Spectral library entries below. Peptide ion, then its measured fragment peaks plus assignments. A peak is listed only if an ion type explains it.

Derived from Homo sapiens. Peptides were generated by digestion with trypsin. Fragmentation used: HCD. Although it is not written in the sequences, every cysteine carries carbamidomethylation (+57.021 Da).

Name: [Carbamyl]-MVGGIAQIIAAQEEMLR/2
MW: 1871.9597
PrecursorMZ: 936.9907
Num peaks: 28
104.05 16 imm(M)
175.05 29 b(1)
175.12 23 y(1)
200.10 9 int. AQ
214.12 9 int. VGG
228.13 9 int. GGI
274.12 17 b(2)
288.20 8 y(2)
299.17 12 int. GGIA
313.19 8 int. IAQ
327.20 9 int. VGGI
331.14 31 b(3)
388.16 100 b(4)
419.24 12 y(3)
473.26 13 a(5)
501.25 48 b(5)
548.29 12 y(4)
572.28 28 b(6)
677.33 13 y(5)
805.38 24 y(6)
813.43 28 b(8)
876.42 47 y(7)
926.52 9 b(9)
947.46 66 y(8)
1060.55 81 y(9)
1173.63 36 y(10)
1301.69 27 y(11)
1372.73 39 y(12)
Confidence: 99%

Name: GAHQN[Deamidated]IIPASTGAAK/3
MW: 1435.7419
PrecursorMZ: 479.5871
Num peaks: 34
110.07 18 imm(H)
129.10 30 y(1)-H2O
130.09 4 y(1)-NH3
141.10 19 int. PA-CO
147.11 14 y(1)
159.08 3 int. AS
169.10 21 int. PA
201.12 3 y(2)-NH3
218.15 11 y(2)
248.11 9 b(3)-H2O
255.11 4 b(5)++
256.13 11 int. PAS
266.12 26 b(3)
289.19 4 y(3)
311.65 3 b(6)++
317.14 4 int. ASTG
346.21 15 y(4)
351.69 43 y(8)++
357.18 5 int. QN[Deamidated]I
381.15 4 int. HQN[Deamidated]
394.18 12 b(4)
414.20 4 int. PASTG
447.26 13 y(5)
485.23 11 int. PASTGA
491.20 4 b(5)-H2O
494.23 3 int. HQN[Deamidated]I
509.21 45 b(5)
534.29 29 y(6)
594.30 17 a(6)
604.28 5 b(6)-H2O
622.30 67 b(6)
684.36 5 y(8)-H2O
702.38 100 y(8)
735.38 9 b(7)
Confidence: 98%

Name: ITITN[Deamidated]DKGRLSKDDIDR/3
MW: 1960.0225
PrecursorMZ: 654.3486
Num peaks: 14
175.12 55 y(1)
187.14 65 a(2)
215.14 55 b(2)
403.23 24 y(3)
518.26 12 y(4)
545.27 25 y(14)+++
651.85 52 y(11)++
709.37 36 y(12)++
766.88 62 y(13)++
808.40 10 y(14)-H2O++
817.41 100 y(14)++
865.45 10 y(15)-NH3++
873.95 55 y(15)++
924.47 23 y(16)++
Confidence: 99%